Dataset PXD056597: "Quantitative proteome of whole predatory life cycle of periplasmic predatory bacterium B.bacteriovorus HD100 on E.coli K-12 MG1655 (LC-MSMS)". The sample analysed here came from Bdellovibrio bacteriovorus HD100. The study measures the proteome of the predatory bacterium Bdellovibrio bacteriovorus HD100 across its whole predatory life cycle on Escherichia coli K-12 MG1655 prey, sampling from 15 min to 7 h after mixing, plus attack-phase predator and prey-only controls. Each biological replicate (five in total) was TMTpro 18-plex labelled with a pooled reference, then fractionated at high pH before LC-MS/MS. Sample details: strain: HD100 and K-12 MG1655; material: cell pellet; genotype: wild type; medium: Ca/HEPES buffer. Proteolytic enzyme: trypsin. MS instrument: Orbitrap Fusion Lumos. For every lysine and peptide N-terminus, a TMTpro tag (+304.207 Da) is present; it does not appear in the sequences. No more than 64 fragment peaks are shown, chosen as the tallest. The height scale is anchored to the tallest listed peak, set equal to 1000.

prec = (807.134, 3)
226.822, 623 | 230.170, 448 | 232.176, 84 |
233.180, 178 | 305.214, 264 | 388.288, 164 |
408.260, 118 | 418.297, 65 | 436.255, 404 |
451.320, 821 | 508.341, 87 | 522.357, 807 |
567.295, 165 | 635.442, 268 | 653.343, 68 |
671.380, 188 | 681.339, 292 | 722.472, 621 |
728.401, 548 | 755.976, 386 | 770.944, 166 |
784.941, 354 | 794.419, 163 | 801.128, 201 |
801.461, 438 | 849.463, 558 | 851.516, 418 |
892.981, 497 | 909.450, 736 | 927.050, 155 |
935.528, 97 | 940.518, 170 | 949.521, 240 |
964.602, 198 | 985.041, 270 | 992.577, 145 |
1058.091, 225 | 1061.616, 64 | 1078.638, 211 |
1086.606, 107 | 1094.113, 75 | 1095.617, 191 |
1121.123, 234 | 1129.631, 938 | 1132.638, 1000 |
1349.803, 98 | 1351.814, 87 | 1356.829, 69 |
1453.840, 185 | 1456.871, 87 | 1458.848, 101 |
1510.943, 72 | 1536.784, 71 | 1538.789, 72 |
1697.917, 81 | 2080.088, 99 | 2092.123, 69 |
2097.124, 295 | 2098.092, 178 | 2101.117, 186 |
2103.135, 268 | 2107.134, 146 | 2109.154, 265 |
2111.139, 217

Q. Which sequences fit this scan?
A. MMNLDKNLESIAK
Match confidence: confident, 99%

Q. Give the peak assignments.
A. 305.214 = intact tag, 408.260 = a1, 436.255 = b1, 451.320 = y1, 522.357 = y2, 567.295 = b2, 635.442 = y3, 653.343 = a3, 671.380 = b6^2, 681.339 = b3, 722.472 = y4, 728.401 = b7^2, 755.976 = y8^2, 784.941 = b8^2, 794.419 = b4, 801.128 = parent-18^3, 801.461 = parent-17^3, 849.463 = b9^2, 851.516 = y5, 892.981 = b10^2, 909.450 = b5, 927.050 = y11^2, 940.518 = b11-18^2, 949.521 = b11^2, 964.602 = y6, 985.041 = b12^2, 992.577 = y12^2, 1061.616 = y7-17, 1078.638 = y7, 1510.943 = y8, 1697.917 = b9

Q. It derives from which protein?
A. Thiol:disulfide interchange protein dsbA (dsbA, Q6MLA8), residues 325 to 337.